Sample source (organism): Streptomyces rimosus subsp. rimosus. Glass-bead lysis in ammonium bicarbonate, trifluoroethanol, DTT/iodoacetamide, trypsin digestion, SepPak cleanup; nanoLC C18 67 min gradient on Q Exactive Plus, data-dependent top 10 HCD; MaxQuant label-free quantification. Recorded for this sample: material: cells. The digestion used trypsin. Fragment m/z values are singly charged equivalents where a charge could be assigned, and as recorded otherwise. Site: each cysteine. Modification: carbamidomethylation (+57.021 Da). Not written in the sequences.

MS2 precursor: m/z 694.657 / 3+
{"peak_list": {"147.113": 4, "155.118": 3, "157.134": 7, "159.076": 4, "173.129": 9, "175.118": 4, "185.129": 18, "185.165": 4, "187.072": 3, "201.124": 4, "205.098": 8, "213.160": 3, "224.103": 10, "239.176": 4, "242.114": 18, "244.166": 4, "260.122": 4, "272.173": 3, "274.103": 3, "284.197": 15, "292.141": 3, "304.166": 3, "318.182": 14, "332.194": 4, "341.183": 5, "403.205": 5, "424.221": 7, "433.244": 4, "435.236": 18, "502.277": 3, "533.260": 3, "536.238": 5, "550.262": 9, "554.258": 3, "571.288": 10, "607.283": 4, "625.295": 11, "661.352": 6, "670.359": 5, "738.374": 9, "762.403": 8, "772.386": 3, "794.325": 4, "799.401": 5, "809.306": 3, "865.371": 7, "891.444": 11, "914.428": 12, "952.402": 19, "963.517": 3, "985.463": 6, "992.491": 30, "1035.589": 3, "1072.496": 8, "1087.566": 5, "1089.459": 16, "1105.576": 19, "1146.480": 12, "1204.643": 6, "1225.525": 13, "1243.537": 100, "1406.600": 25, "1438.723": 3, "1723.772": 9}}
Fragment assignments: 175.118 y1, 272.173 y2, 435.236 y3, 550.262 y4, 794.325 y6, 865.371 y7, 952.402 y8, 1089.459 y9, 1146.480 y10, 1243.537 y11, 1406.600 y12, 1723.772 y15, 159.076 b2, 260.122 b3, 1225.525 y11-H2O, 242.114 b3-H2O, 341.183 b4-H2O, 173.129 int(TV-CO), 201.124 int(TV), 205.098 int(GF), 292.141 int(PGH), 304.166 int(VGF), 318.182 int(GFL), 424.221 int(FLY)
Best match: ASTVGFLYPGHSAEDDYPR
Confidence: almost certain
Could also be: n/a
Modifications: none
Explained intensity: 53%
Bond coverage: 14 of 18
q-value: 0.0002
Protein match: Arylmalonate decarboxylase (SRIMR7_26085, A0ABY3Z644)
Protein positions: 2-20
Species: Streptomyces rimosus
Precursor neutral mass: 2080.949 Da
Order taken from the database: A1-S2, G5-L7, E14-D15